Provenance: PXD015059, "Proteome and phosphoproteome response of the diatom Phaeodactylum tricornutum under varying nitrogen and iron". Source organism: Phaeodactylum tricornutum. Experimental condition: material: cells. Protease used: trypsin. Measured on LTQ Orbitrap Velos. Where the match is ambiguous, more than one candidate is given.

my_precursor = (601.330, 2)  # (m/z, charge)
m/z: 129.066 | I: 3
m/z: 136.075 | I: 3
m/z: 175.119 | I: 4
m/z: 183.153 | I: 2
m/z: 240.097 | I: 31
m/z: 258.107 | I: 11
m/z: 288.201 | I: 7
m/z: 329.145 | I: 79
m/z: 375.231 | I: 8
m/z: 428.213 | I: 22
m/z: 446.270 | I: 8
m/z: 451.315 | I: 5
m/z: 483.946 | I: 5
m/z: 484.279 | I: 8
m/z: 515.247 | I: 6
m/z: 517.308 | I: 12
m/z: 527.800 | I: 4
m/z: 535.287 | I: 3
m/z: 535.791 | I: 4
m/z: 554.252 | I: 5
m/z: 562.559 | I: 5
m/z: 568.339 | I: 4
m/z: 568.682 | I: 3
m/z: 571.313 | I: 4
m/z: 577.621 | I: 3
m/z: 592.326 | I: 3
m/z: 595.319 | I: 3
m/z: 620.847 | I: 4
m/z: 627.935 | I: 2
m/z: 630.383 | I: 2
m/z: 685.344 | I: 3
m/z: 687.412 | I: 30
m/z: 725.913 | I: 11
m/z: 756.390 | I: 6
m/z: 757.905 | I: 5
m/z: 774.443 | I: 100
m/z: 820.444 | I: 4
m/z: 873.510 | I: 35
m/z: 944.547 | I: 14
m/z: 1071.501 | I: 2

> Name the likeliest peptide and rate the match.
(ac)-SQAVSGLAASIR (99%)

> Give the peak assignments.
175.12 y1+
240.10 b2-H2O+
258.11 b2+
288.20 y2+
329.15 b3+
375.23 y3+
428.21 b4+
446.27 y4+
515.25 b5+
517.31 y5+
527.80 y11-H2O++
554.25 b6-H2O+
592.33 p-H2O++
630.38 y6+
685.34 b7+
687.41 y7+
756.39 b8+
774.44 y8+
873.51 y9+
944.55 y10+

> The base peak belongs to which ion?
m/z 774.443, ion y8+, the last 8 residues (SGLAASIR), charge 1+.

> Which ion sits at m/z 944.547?
Peak at m/z 944.547, assigned y10+: the last 10 residues (AVSGLAASIR), charge 1+.

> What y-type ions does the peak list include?
y1, y2, y3, y4, y5, y6, y7, y8, y9 and y10.

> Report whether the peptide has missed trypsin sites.
No site was missed.